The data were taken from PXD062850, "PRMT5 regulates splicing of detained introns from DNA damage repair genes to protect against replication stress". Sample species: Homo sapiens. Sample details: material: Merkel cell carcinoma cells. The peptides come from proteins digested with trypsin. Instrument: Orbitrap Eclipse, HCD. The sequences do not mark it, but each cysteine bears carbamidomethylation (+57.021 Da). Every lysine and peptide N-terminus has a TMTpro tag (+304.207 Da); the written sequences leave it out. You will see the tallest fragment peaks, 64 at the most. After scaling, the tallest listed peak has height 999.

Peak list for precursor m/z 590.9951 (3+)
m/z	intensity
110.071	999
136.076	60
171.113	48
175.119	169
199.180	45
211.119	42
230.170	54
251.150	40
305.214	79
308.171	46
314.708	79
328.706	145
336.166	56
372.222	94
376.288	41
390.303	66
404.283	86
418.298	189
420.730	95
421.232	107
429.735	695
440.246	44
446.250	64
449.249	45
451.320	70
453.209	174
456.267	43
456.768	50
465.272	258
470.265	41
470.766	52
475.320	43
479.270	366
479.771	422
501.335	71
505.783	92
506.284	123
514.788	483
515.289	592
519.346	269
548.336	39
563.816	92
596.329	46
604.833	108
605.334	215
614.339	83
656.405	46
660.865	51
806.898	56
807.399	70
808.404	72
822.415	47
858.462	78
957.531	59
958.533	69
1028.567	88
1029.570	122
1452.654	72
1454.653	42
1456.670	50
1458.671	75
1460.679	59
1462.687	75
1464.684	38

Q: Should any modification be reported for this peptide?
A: None.

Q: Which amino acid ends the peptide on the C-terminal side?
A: Tyrosine (Y)

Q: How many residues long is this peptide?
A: The peptide is 13 residues long.

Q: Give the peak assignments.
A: 110.07 (immonium H), 136.08 (immonium Y), 171.11 (internal-VA), 251.15 (internal-HI), 305.21 (cleaved tag), 328.71 (b3^2), 336.17 (internal-PTH), 372.22 (b4^2), 390.30 (a1), 418.30 (b1), 420.73 (b5-H2O^2), 429.74 (b5^2), 449.25 (internal-PTHI), 470.27 (b6-H2O^2), 479.27 (b6^2), 479.77 (b6^2 isotope), 501.34 (b2-H2O), 505.78 (b7-H2O^2), 514.79 (b7^2), 515.29 (b7^2 isotope), 519.35 (b2), 604.83 (b9-H2O^2), 656.41 (b3), 858.46 (b5), 957.53 (b6), 958.53 (b6 isotope), 1028.57 (b7)

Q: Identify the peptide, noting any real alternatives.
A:
1. ITHSDVAPTHILY (98%)

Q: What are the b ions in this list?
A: b1, b2, b3, b4, b5, b6 and b7.

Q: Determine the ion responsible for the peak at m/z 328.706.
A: The peak at m/z 328.706 is assigned to b3^2, which represents the first 3 residues (ITH), charge 2+.

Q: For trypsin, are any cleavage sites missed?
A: Missed cleavages: none.

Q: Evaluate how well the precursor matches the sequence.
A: Calculated m/z 590.9952 implies an error of -0.1 ppm.